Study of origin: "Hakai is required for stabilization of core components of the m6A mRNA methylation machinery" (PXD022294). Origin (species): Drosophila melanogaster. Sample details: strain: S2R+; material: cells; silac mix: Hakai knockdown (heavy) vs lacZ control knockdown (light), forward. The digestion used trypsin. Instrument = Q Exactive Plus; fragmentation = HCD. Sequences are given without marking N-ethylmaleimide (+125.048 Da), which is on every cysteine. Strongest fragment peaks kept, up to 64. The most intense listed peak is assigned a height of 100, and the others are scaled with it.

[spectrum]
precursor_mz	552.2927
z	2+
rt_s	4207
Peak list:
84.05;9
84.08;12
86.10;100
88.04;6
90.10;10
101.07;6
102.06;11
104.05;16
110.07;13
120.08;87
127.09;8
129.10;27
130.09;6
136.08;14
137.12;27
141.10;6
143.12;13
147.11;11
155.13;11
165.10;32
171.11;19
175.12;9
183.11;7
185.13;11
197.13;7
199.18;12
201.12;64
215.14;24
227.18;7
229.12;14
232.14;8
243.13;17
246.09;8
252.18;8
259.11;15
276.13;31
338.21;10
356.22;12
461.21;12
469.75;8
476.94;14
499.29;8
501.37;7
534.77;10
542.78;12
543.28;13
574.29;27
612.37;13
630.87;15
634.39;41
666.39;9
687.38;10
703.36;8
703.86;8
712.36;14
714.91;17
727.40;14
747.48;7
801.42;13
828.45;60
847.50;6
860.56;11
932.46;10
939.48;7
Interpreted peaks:
mz,ion
185.13,y1 +R(+10)
499.29,y4 +NSL
612.37,y5 +L
727.40,y6 +D
828.45,y7 +T
276.13,b2 +FQ
939.48,y8-NH3
469.75,y8-H2O^2+
259.11,b2-NH3
543.28,prec-H2O^2+
84.05,immonium Q-NH3
86.10,immonium L/I
88.04,immonium D
101.07,immonium Q
120.08,immonium F
Match: FQTDLNSLR(+10)
Assignment confidence: very high, 99%
PTMs: a heavy SILAC label on R9 | Calculated mass: 1102.5646 Da | Error: +5.6 ppm | Explained intensity: 36% | Cleavages seen: 5 of 8 | Organism: Drosophila melanogaster | Precursor neutral mass: 1102.571 Da | Residues the ladder does not order: F1-Q2, N6-L8